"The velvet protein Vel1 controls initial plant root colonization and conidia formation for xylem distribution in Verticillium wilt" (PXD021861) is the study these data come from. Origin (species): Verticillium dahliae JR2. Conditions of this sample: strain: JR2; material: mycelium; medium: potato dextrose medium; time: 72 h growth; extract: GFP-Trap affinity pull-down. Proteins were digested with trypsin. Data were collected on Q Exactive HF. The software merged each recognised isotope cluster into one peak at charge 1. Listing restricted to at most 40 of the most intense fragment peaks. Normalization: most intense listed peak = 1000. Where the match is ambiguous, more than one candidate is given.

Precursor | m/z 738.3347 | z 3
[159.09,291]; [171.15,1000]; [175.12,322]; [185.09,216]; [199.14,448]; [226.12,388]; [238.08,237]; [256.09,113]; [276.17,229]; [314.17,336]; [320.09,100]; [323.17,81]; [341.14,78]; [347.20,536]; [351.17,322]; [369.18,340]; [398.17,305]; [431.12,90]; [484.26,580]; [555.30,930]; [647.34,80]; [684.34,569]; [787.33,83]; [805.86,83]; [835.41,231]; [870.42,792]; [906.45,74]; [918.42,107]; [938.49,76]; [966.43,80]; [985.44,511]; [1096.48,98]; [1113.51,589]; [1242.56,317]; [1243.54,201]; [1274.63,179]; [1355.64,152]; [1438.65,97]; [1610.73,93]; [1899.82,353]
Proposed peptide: VVDPQGDM(+15.99)LEQDWEAHATR
ID confidence: 0.99
Modifications: oxidation on M8
Monoisotopic mass: 2211.9855 Da
Error: -1.5 ppm
Matched intensity: 77%
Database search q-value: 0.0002
Marked peaks:
[159.09,291] <Imm-W>; [171.15,1000] <a2>; [175.12,322] <y1>; [185.09,216] <?>; [199.14,448] <b2>; [226.12,388] <int(PQ)>; [238.08,237] <?>; [256.09,113] <?>; [276.17,229] <y2>; [314.17,336] <b3>; [320.09,100] <int(GDM(+15.99))>; [323.17,81] <?>; [341.14,78] <int(DPQ)>; [347.20,536] <y3>; [351.17,322] <?>; [369.18,340] <?>; [398.17,305] <int(DPQG)>; [431.12,90] <?>; [484.26,580] <y4>; [555.30,930] <y5>; [647.34,80] <?>; [684.34,569] <y6>; [787.33,83] <?>; [805.86,83] <?>; [835.41,231] <?>; [870.42,792] <y7>; [906.45,74] <?>; [918.42,107] <?>; [938.49,76] <?>; [966.43,80] <?>; [985.44,511] <y8>; [1096.48,98] <y9-NH3>; [1113.51,589] <y9>; [1242.56,317] <y10>; [1243.54,201] <?>; [1274.63,179] <?>; [1355.64,152] <y11>; [1438.65,97] <?>; [1610.73,93] <y14-CH4SO>; [1899.82,353] <y16>